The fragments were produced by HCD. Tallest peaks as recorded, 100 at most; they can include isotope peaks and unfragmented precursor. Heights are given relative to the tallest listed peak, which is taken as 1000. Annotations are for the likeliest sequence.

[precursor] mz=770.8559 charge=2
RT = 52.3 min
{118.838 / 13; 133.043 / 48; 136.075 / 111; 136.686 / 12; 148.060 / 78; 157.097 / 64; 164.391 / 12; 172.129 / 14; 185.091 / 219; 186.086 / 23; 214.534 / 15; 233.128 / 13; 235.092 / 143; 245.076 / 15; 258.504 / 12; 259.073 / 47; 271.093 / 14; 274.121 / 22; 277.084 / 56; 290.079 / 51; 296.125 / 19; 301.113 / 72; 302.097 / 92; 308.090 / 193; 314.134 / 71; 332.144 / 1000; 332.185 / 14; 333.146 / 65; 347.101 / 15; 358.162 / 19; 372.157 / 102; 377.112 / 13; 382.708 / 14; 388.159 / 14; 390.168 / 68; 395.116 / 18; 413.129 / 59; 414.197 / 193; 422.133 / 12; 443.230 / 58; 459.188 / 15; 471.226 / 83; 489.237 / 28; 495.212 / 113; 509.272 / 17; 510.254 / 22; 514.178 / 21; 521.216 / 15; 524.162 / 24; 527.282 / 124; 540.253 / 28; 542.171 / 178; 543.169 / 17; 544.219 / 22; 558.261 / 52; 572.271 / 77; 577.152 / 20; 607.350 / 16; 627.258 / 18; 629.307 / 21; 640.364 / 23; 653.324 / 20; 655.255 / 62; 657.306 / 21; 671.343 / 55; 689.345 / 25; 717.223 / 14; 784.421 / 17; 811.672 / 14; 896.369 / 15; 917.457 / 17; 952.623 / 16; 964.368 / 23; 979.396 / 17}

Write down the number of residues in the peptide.
Length: 13 residues.

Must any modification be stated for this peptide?
Yes, modified as follows: oxidation on M2.

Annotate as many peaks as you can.
136.075 Y immonium | 148.060 y1 | 157.097 PS-CO internal | 185.091 PS internal | 235.092 y2 | 245.076 DE internal | 259.073 b2-H2O | 277.084 b2 | 314.134 y3-H2O | 332.144 y3 | 333.146 y3+i | 358.162 LDE internal | 372.157 b3-H2O | 390.168 b3 | 471.226 b4-H2O | 489.237 b4 | 495.212 y4 | 558.261 b5-H2O | 671.343 b6-H2O | 689.345 b6 | 784.421 b7-H2O | 917.457 b8

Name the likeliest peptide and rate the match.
{"EM(+15.99)LVSILDEYPSE": "99%"}

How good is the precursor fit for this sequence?
A theoretical m/z of 770.8580 puts the error at -2.7 ppm.

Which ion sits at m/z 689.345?
The ion b6 accounts for m/z 689.345: the first 6 residues (EMLVSI), charge 1+.